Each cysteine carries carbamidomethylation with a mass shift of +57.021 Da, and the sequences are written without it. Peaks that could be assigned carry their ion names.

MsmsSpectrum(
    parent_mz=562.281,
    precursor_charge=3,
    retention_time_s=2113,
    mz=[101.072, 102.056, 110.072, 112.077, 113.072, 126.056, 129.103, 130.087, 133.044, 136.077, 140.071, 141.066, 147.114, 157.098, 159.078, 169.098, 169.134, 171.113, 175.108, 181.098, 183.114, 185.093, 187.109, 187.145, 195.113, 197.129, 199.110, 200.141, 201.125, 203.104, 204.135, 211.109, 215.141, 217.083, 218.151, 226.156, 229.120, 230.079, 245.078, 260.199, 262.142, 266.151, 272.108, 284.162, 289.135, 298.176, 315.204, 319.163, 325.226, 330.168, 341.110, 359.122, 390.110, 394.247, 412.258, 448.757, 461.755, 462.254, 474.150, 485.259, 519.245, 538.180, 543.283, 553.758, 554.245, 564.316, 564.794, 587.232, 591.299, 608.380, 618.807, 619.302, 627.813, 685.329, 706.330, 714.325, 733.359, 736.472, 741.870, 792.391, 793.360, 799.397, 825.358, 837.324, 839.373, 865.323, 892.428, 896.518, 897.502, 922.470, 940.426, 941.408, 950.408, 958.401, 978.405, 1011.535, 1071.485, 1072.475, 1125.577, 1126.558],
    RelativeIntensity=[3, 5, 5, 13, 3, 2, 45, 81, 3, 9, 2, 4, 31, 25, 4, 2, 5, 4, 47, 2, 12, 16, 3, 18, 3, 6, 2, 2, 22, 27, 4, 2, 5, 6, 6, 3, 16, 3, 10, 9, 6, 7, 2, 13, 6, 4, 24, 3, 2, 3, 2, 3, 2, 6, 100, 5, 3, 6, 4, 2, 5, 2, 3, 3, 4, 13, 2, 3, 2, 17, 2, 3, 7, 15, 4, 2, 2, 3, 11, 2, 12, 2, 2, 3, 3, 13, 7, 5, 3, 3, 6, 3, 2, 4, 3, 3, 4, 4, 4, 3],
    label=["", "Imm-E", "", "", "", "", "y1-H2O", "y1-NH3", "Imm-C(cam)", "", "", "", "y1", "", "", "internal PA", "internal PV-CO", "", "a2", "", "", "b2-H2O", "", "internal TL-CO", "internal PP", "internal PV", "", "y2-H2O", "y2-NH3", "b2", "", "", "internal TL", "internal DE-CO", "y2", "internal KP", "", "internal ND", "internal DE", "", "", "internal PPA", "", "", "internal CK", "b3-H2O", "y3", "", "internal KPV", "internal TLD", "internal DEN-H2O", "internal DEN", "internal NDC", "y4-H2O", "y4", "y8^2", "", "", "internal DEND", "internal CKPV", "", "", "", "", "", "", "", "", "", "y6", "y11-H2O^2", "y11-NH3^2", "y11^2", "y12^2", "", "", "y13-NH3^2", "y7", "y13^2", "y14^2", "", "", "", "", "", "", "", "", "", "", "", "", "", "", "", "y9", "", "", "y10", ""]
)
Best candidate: TTLDENDCKPVPPAK
P(correct): 99%
PTMs: only the fixed ones; Theoretical neutral mass: 1683.8138 Da; Intensity explained: 68%; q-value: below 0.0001; Source protein: Succinate dehydrogenase [ubiquinone] flavoprotein subunit, mitochondrial (SDH12, Q5A1E8); Location: 624-638; Organism: Candida albicans; Residues the ladder does not order: P10-V11
Likely co-fragmented peptide: EVVSDESIDK, charge 2, m/z 560.78; its peaks: 229.120 is b2, 262.142 is y2, 591.299 is y5, 706.330 is y6, 793.360 is y7, 892.428 is y8

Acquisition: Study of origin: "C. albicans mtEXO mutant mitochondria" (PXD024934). The sample comes from Candida albicans. Sample details: material: isolated mitochondria; extract: FASP trypsin digest. The proteins had been digested by trypsin. Acquired on LTQ Orbitrap Elite with HCD.